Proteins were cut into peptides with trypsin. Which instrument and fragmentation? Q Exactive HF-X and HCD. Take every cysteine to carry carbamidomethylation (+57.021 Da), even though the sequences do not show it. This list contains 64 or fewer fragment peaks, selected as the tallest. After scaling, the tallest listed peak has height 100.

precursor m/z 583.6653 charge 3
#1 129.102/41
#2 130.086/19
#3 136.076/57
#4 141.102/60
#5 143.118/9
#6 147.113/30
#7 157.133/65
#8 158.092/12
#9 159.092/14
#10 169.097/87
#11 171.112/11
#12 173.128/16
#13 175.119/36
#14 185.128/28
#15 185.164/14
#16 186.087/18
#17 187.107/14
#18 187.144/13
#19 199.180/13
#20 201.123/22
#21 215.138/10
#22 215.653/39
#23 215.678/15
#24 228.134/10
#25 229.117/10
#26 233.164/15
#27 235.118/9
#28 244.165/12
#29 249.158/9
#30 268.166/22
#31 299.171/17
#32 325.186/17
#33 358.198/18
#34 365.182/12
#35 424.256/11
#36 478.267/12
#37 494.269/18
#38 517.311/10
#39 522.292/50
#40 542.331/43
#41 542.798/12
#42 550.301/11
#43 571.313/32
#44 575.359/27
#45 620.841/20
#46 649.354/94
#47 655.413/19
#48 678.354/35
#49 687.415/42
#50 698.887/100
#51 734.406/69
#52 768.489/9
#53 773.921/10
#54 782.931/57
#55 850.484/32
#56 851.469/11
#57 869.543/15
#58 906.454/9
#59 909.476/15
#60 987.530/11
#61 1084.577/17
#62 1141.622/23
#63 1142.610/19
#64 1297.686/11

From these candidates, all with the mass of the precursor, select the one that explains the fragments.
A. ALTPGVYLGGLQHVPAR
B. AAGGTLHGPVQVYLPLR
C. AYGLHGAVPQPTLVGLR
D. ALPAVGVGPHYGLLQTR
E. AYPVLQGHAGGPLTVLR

ALPAVGVGPHYGLLQTR, labeled D. b and y ions matched to peaks: 3 for A, 1 for B, 1 for C, 17 for D and 1 for E.

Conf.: 0.99
Peak labels:
* 698.887 = y13++
* 649.354 = y12++
* 169.097 = internal PA
* 734.406 = y14++
* 157.133 = a2+
* 141.102 = internal PA-CO
* 136.076 = Y immonium
* 782.931 = y15++
* 522.292 = y15+++
* 687.415 = y6+
* 175.119 = y1+
* 850.484 = y7+
* 571.313 = y10++
* 185.128 = b2+
* 1141.622 = y10+
* 268.166 = internal PAV
* 620.841 = y11++
* 494.269 = y8++
* 325.186 = internal PAVG
* 1084.577 = y9+
* 542.798 = y9++
* 158.092 = y1-NH3+
* 1297.686 = y12+
* 171.112 = internal AV
* 424.256 = internal PAVGV
* 987.530 = y8+
* 773.921 = y15-H2O++
* 228.134 = internal AVG
* 517.311 = y4+
* 235.118 = internal PH
* 143.118 = internal AV-CO